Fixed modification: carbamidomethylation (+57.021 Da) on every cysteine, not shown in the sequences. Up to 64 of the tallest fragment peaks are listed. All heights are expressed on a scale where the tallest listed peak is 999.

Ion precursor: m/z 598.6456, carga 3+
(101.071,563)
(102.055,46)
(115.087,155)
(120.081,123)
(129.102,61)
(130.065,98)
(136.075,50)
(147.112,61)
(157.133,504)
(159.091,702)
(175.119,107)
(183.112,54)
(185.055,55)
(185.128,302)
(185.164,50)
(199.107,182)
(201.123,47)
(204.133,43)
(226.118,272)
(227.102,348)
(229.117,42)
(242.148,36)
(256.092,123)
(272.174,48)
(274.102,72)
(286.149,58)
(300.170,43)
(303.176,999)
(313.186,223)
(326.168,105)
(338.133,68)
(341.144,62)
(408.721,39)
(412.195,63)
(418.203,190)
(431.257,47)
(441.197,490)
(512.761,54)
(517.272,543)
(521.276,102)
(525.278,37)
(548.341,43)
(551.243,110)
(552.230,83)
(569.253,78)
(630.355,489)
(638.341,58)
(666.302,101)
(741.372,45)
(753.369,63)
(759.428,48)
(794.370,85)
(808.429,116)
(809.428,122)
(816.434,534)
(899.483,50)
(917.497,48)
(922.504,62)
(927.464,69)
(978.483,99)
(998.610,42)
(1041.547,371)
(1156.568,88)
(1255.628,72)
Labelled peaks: y1 (175.119), y2 (303.176), y3 (418.203), y4 (517.272), y5 (630.355), y6 (816.434), y6 2+ (408.721), y8 (1041.547), y8 2+ (521.276), y9 (1156.568), y12 2+ (741.372), b2 (185.128), b3 (313.186), b7 (753.369), b9 (978.483), y2-NH3 (286.149), y7-NH3 (927.464), y8-NH3 2+ (512.761), a2 (157.133), internal PE-CO (199.107), internal EV-CO (201.123), internal QP (226.118), internal PE (227.102), internal EV (229.117), internal IQ (242.148), internal WL-CO (272.174), internal WL (300.170), internal PEV (326.168), internal DPQ (341.144), internal PQW (412.195), internal PEVD (441.197), internal PQWL (525.278), imm(Q) (101.071), imm(E) (102.055), imm(W) (159.091)
Possible sequences:
#1 AIQPEVDPQWLVDQR - 99%
Chemical formula: C80H124N22O25; Calculated monoisotopic mass: 1792.9108 Da; Explained intensity: 79%; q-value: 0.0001; Measured neutral mass: 1792.915 Da; Order not shown by the fragments: A1-I2, P4-V6, P8-Q9

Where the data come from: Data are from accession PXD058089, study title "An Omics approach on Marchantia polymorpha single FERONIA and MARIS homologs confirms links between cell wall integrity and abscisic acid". Sample organism: Marchantia polymorpha. Recorded for this sample: run type: fraction series; material: thallus with rhizoids; pooled conditions: Tak-1, Tak-2, Mpfer-1, Mpmri-1; extract: strong cation exchange fractionation; fraction: SCX fraction 5. The proteins underwent trypsin digestion. Which instrument and fragmentation? Q Exactive Plus and HCD.